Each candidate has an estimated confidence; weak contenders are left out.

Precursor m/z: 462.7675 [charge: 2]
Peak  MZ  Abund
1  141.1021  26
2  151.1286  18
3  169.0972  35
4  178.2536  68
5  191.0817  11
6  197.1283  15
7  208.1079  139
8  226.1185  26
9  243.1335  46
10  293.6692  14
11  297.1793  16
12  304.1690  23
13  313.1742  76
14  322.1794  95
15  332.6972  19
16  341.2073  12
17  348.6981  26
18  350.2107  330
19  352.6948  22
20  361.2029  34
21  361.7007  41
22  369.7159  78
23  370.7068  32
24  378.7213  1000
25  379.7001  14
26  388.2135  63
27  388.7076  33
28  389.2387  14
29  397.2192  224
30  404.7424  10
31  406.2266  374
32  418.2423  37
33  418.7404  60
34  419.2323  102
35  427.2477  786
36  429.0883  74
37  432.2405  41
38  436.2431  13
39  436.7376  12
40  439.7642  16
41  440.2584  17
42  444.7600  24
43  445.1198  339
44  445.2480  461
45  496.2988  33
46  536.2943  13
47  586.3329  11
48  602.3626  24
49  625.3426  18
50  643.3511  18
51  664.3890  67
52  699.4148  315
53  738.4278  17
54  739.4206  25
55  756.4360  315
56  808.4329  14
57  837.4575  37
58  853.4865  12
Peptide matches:
  APGPGRKEL, almost certain
Molecular formula: C40H69N13O12 | Calculated mass: 923.5189 Da | Mass error: +1.7 ppm | Backbone bonds with an ion: 7 of 8 | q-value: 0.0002 | Stretches of unproven order: G5-R6
Annotated peaks:
mz,ion
389.2387,y3
602.3626,y5
699.4148,y6
350.2107,y6(2+)
756.4360,y7
378.7213,y7(2+)
853.4865,y8
427.2477,y8(2+)
169.0972,b2
226.1185,b3
536.2943,b6
664.3890,b7
332.6972,b7(2+)
397.2192,b8(2+)
243.1335,y2-H2O
341.2073,y6-H2O(2+)
738.4278,y7-H2O
369.7159,y7-H2O(2+)
418.2423,y8-H2O(2+)
208.1079,b3-H2O
388.2135,b8-H2O(2+)
388.7076,b8-NH3(2+)
141.1021,a2

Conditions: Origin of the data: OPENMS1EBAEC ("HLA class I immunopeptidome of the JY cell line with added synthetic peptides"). Sampled organism(s): Homo sapiens. Recorded for this sample: strain: JY cell line. The peptides were analyzed without enzymatic digestion. The fragmentation method was CID.